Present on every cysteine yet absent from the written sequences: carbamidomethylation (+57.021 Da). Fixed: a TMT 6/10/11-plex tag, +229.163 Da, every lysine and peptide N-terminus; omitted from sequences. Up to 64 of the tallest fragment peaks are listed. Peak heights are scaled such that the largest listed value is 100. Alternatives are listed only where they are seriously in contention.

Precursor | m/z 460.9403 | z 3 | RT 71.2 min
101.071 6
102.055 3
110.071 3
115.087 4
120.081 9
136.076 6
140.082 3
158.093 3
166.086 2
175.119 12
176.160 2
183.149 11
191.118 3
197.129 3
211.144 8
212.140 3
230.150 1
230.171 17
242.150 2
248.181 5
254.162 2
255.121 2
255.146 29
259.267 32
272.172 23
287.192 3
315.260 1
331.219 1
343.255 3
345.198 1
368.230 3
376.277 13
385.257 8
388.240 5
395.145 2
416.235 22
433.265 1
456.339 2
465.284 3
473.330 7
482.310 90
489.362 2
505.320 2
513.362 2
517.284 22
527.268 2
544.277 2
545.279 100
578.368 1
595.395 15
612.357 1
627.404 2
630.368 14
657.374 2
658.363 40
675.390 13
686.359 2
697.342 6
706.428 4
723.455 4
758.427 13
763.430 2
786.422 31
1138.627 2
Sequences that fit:
1) GEELQLPLPR [0.99]
Mods: only the fixed ones
Formula: C59[13C]4H106N15[15N]O18
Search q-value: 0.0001
Protein match: Aspartate--tRNA(Asp/Asn) ligase (aspS, O32038)
Species: Bacillus subtilis
Interpreted peaks:
101.071 6 immonium Q
102.055 3 immonium E
110.071 3 unassigned
115.087 4 unassigned
120.081 9 unassigned
136.076 6 unassigned
140.082 3 unassigned
158.093 3 y1-NH3
166.086 2 unassigned
175.119 12 y1
176.160 2 unassigned
183.149 11 internal LP-CO
191.118 3 unassigned
197.129 3 unassigned
211.144 8 internal LP
212.140 3 unassigned
230.150 1 unassigned
230.171 17 intact tag
242.150 2 internal LQ
248.181 5 unassigned
254.162 2 y2-H2O
255.121 2 unassigned
255.146 29 y2-NH3
259.267 32 unassigned
272.172 23 y2
287.192 3 b1
315.260 1 unassigned
331.219 1 unassigned
343.255 3 unassigned
345.198 1 unassigned
368.230 3 y3-NH3
376.277 13 unassigned
385.257 8 y3
388.240 5 a2
395.145 2 unassigned
416.235 22 b2
433.265 1 unassigned
456.339 2 unassigned
465.284 3 y4-NH3
473.330 7 unassigned
482.310 90 y4
489.362 2 unassigned
505.320 2 unassigned
513.362 2 unassigned
517.284 22 a3
527.268 2 b3-H2O
544.277 2 unassigned
545.279 100 b3
578.368 1 y5-NH3
595.395 15 y5
612.357 1 unassigned
627.404 2 unassigned
630.368 14 a4
657.374 2 unassigned
658.363 40 b4
675.390 13 unassigned
686.359 2 unassigned
697.342 6 unassigned
706.428 4 y6-NH3
723.455 4 y6
758.427 13 a5
763.430 2 unassigned
786.422 31 b5
1138.627 2 unassigned

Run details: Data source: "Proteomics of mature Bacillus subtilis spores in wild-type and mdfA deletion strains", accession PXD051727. Taxonomy: Bacillus subtilis PY79. The study asks how metabolic differentiation during sporulation, which depends on the mdfA (yjbA) gene, affects the proteome of mature Bacillus subtilis spores. Wild-type and mdfA deletion spores were labelled with two TMT10plex tags (129C and 130N), combined, and split into eight high-pH reversed-phase fractions. Sample conditions: strain: PY79; material: mature spores; extract: high pH reversed-phase peptide fraction; fraction: 3. Proteins were subjected to digestion with trypsin. The experiment used Orbitrap Fusion as its mass spectrometer.